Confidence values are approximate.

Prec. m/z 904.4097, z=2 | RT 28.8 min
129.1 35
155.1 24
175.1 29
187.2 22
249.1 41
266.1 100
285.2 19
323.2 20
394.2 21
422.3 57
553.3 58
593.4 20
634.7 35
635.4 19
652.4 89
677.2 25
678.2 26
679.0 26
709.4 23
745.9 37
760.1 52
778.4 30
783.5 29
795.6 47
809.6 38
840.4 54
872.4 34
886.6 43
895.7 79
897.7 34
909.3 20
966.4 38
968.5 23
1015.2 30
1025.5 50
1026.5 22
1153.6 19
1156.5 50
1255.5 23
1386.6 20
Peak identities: [(783.5, "y7"), (968.5, "y9"), (1156.5, "y11"), (1255.5, "y12"), (1386.6, "y13"), (266.1, "b2"), (323.2, "b3"), (422.3, "b4"), (553.3, "b5"), (652.4, "b6"), (709.4, "b7"), (840.4, "b8"), (1025.5, "b10"), (1153.6, "b11"), (760.1, "b14^2"), (809.6, "b15^2"), (249.1, "b2-NH3"), (635.4, "b6-NH3"), (394.2, "a4"), (895.7, "precursor-H2O^2"), (1026.5, "b10+i")]
Potential peptides:
* HQGVMVGMGQKDSYVGD	0.99
PTMs: none; Molecular formula: C75H118N22O26S2; Intensity explained: 61%; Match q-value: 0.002; Termini: one end was not made by the enzyme; Order not shown by the fragments: H1-Q2, G9-Q10, D12-Y14, G16-D17

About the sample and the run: organism=Mus musculus. Recorded for this sample: strain: TX1072 female embryonic stem cell line or derived clone; material: embryonic stem cell nuclear extract; extract: anti-FLAG immunoprecipitation, on-bead digest. The enzyme used for digestion was trypsin. For these measurements the instrument was Orbitrap Fusion and fragmentation was done by HCD. Fragment tolerance: 0.5 m/z.